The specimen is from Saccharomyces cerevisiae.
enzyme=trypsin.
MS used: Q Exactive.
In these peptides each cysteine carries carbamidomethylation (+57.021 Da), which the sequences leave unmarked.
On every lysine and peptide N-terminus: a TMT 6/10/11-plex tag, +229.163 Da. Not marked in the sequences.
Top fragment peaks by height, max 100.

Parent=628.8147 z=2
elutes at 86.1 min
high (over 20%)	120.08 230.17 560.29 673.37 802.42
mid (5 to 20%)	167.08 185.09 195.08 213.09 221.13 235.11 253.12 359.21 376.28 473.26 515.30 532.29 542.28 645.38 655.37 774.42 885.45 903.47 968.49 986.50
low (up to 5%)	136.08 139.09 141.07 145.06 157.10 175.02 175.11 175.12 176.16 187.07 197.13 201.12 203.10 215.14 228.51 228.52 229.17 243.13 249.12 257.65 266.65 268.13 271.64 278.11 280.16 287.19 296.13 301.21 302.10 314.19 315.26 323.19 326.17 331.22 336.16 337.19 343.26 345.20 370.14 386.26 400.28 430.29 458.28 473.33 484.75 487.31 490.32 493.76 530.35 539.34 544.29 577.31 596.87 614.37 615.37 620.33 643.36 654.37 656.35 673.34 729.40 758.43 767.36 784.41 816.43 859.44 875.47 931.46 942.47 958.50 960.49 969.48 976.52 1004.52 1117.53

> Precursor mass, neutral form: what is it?
A neutral mass of 1255.615 Da follows from (m/z − 1.00728) × 2.

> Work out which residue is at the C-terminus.
S, that is, serine.

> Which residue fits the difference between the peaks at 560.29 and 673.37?
Between the peaks lies a gap of 113.08, matching leucine or isoleucine (L/I), for which the residue mass is 113.08.

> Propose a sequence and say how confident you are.
ENSLETTFS, 99%

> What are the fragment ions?
253.12  y2
359.21  b1
473.26  b2
560.29  b3
673.37  b4
802.42  b5
903.47  b6
1004.52  b7
235.11  y2-H2O
336.16  y3-H2O
542.28  b3-H2O
655.37  b4-H2O
656.35  b4-NH3
784.41  b5-H2O
885.45  b6-H2O
986.50  b7-H2O
331.22  a1
532.29  a3
645.38  a4
774.42  a5
875.47  a6
976.52  a7
175.11  int TT-CO
185.09  int TT-H2O
201.12  int SL
203.10  int TT
215.14  int LE-CO
221.13  int TF-CO
243.13  int LE
249.12  int TF
120.08  immonium F
230.17  tag ion

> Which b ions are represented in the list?
b1, b2, b3, b4, b5, b6 and b7.

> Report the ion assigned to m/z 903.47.
mz=903.47; ion=b6; description=the first 6 residues (ENSLET), charge 1+